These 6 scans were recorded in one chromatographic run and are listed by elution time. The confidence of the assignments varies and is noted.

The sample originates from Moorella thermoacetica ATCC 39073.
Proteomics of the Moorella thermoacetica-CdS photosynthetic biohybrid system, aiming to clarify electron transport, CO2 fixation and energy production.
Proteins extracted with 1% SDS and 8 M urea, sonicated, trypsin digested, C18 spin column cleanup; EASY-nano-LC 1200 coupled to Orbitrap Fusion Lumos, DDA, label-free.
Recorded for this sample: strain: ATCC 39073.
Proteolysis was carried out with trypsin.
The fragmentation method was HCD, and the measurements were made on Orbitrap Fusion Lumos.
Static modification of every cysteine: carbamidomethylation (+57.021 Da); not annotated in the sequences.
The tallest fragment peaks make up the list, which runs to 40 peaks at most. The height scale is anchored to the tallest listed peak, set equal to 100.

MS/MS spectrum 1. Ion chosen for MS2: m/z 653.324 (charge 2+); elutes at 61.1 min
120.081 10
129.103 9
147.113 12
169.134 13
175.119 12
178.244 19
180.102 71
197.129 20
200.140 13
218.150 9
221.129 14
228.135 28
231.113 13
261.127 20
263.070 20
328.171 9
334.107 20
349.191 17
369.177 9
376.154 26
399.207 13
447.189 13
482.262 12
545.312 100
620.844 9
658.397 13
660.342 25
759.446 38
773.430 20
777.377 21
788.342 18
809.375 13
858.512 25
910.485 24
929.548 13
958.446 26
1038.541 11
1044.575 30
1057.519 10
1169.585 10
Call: FTVGITDDVTHT
Confidence: medium
Ion assignments:
120.081 10 imm(F)
129.103 9 ?
147.113 12 ?
169.134 13 ?
175.119 12 ?
178.244 19 ?
180.102 71 ?
197.129 20 ?
200.140 13 ?
218.150 9 ?
221.129 14 a2
228.135 28 ?
231.113 13 b2-18
261.127 20 ?
263.070 20 ?
328.171 9 ?
334.107 20 ?
349.191 17 ?
369.177 9 ?
376.154 26 ?
399.207 13 ?
447.189 13 ?
482.262 12 ?
545.312 100 ?
620.844 9 ?
658.397 13 ?
660.342 25 ?
759.446 38 ?
773.430 20 ?
777.377 21 ?
788.342 18 y7
809.375 13 ?
858.512 25 ?
910.485 24 ?
929.548 13 ?
958.446 26 y9
1038.541 11 ?
1044.575 30 ?
1057.519 10 y10
1169.585 10 ?

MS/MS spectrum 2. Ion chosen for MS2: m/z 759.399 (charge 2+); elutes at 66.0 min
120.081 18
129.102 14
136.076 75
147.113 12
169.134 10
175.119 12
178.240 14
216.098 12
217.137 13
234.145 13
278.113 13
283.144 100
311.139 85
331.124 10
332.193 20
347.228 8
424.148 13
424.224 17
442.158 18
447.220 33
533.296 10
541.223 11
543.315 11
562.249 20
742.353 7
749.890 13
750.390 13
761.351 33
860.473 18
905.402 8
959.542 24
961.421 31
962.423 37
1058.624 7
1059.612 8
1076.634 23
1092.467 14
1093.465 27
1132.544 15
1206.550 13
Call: GGYYPNLANLGHLK picked at isotope +1
Confidence: low
Ion assignments:
120.081 18 ?
129.102 14 y1-18
136.076 75 imm(Y)
147.113 12 y1
169.134 10 ?
175.119 12 ?
178.240 14 ?
216.098 12 ?
217.137 13 ?
234.145 13 ?
278.113 13 b3
283.144 100 ?
311.139 85 ?
331.124 10 ?
332.193 20 ?
347.228 8 ?
424.148 13 ?
424.224 17 ?
442.158 18 ?
447.220 33 ?
533.296 10 ?
541.223 11 ?
543.315 11 ?
562.249 20 ?
742.353 7 ?
749.890 13 precursor-18^2
750.390 13 precursor-17^2
761.351 33 ?
860.473 18 ?
905.402 8 ?
959.542 24 ?
961.421 31 ?
962.423 37 ?
1058.624 7 ?
1059.612 8 y10-17
1076.634 23 y10
1092.467 14 ?
1093.465 27 ?
1132.544 15 ?
1206.550 13 ?

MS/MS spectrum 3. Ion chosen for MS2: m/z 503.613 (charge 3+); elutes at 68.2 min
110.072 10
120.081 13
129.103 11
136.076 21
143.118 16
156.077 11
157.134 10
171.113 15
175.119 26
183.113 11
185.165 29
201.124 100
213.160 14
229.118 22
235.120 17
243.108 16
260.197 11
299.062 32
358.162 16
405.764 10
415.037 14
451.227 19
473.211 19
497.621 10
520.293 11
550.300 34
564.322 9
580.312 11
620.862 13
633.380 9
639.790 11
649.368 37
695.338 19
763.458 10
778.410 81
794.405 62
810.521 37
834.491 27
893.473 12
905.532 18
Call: no confident match

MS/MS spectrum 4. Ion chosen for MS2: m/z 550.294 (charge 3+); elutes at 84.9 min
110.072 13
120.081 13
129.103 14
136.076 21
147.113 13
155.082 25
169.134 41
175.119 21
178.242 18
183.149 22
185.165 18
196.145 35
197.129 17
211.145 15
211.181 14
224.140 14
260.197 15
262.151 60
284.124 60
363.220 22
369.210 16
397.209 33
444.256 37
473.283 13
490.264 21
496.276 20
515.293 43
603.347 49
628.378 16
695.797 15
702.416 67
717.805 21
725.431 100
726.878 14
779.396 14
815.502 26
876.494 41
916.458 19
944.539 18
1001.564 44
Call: PVYIFIHDGFAEIK
Confidence: medium
Ion assignments:
110.072 13 imm(H)
120.081 13 imm(F)
129.103 14 y1-18
136.076 21 imm(Y)
147.113 13 y1
155.082 25 ?
169.134 41 a2
175.119 21 ?
178.242 18 ?
183.149 22 ?
185.165 18 ?
196.145 35 ?
197.129 17 b2
211.145 15 ?
211.181 14 ?
224.140 14 ?
260.197 15 y2
262.151 60 ?
284.124 60 ?
363.220 22 ?
369.210 16 ?
397.209 33 ?
444.256 37 ?
473.283 13 ?
490.264 21 ?
496.276 20 ?
515.293 43 ?
603.347 49 ?
628.378 16 ?
695.797 15 ?
702.416 67 ?
717.805 21 ?
725.431 100 ?
726.878 14 y12^2
779.396 14 y7
815.502 26 ?
876.494 41 ?
916.458 19 y8
944.539 18 ?
1001.564 44 ?

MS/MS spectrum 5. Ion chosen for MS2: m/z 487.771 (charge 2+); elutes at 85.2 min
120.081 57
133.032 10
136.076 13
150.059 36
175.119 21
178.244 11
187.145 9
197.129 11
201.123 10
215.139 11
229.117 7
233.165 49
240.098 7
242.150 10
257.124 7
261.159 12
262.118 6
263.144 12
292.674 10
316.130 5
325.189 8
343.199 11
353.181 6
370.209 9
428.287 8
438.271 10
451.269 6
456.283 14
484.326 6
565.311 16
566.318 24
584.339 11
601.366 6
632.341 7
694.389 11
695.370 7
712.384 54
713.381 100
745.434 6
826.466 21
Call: LTAGLQQLM
Confidence: high
PTMs: none
Chemical formula: C42H75N11O13S
Backbone bonds with an ion: 6 of 8
Ion assignments:
120.081 57 ?
133.032 10 ?
136.076 13 ?
150.059 36 y1
175.119 21 ?
178.244 11 ?
187.145 9 a2
197.129 11 b2-18
201.123 10 ?
215.139 11 b2
229.117 7 ?
233.165 49 ?
240.098 7 ?
242.150 10 internal AGL
257.124 7 ?
261.159 12 ?
262.118 6 ?
263.144 12 y2
292.674 10 ?
316.130 5 ?
325.189 8 b4-18
343.199 11 b4
353.181 6 ?
370.209 9 internal LQQ
428.287 8 a5
438.271 10 b5-18
451.269 6 ?
456.283 14 b5
484.326 6 ?
565.311 16 ?
566.318 24 ?
584.339 11 b6
601.366 6 ?
632.341 7 y5
694.389 11 b7-18
695.370 7 b7-17
712.384 54 ?
713.381 100 ?
745.434 6 ?
826.466 21 ?

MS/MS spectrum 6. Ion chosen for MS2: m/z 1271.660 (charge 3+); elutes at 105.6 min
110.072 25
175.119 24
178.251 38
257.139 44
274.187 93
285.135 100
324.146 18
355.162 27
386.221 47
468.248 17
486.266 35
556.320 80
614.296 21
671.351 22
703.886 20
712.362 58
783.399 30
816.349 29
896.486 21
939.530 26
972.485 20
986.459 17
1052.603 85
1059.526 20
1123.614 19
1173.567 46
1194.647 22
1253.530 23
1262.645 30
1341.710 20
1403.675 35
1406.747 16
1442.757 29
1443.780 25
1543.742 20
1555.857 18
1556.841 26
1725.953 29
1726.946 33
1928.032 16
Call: VVIRPASSELPAGELAAAYVEDGIMVNSGPFN[+0.9840]GLPNR picked at isotope +1
Confidence: fairly high
PTMs: deamidation on N32
Chemical formula: C168H267N45O54S
Backbone bonds with an ion: 11 of 36
Ion assignments:
110.072 25 ?
175.119 24 y1
178.251 38 ?
257.139 44 ?
274.187 93 b5-18^2
285.135 100 ?
324.146 18 ?
355.162 27 internal PAGE
386.221 47 y3
468.248 17 internal PAGEL
486.266 35 ?
556.320 80 y5
614.296 21 ?
671.351 22 y6
703.886 20 b14^2
712.362 58 ?
783.399 30 ?
816.349 29 ?
896.486 21 ?
939.530 26 b9
972.485 20 y9
986.459 17 ?
1052.603 85 b10
1059.526 20 y10
1123.614 19 ?
1173.567 46 y11
1194.647 22 ?
1253.530 23 ?
1262.645 30 ?
1341.710 20 ?
1403.675 35 y13
1406.747 16 b14
1442.757 29 ?
1443.780 25 ?
1543.742 20 ?
1555.857 18 ?
1556.841 26 ?
1725.953 29 ?
1726.946 33 ?
1928.032 16 ?